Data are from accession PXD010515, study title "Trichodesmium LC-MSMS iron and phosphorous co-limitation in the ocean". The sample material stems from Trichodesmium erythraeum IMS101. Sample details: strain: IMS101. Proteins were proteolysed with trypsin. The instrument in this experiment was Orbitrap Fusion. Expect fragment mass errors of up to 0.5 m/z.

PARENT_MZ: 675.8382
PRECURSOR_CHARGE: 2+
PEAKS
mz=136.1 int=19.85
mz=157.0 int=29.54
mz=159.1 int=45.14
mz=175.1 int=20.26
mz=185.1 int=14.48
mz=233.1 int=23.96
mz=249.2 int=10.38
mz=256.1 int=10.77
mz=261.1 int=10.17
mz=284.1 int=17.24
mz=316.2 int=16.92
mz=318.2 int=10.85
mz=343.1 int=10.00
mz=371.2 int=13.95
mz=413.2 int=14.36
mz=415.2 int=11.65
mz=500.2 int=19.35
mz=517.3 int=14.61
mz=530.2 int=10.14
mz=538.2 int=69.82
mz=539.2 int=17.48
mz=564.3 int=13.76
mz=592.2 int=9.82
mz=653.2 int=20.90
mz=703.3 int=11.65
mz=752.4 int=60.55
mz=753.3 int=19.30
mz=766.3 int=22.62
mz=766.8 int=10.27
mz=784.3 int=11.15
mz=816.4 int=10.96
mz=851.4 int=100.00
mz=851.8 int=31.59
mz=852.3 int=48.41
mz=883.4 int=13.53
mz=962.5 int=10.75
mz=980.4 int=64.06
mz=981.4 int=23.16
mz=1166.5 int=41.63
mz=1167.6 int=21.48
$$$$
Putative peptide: SPWEVVDSLYR (very high, 99%)
Chemical formula: C62H91N15O19; Calculated monoisotopic mass: 1349.6616 Da; Precursor error: +0.2 ppm; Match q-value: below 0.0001; Protein: Glycosyl transferase, group 1 (Tery_1360, Q116A2); Location: 133-143; Protein's organism: Trichodesmium erythraeum; Measured neutral mass: 1349.662 Da
Ion assignments:
ion	m/z
y_7	851.4
y_4	538.2
y_8	980.4
y_6	752.4
imm W	159.1
y_9	1166.5
a_2 or y_1-H2O	157.0
y_8 iso1	981.4
y_9 iso1	1167.6
y_5	653.2
y_1	175.1
imm Y	136.1
b_4	500.2
y_6 iso1	753.3
y_4 iso1	539.2
b_2	185.1
b_3	371.2
y_5-H2O²⁺	318.2
y_8-H2O	962.5
a_3	343.1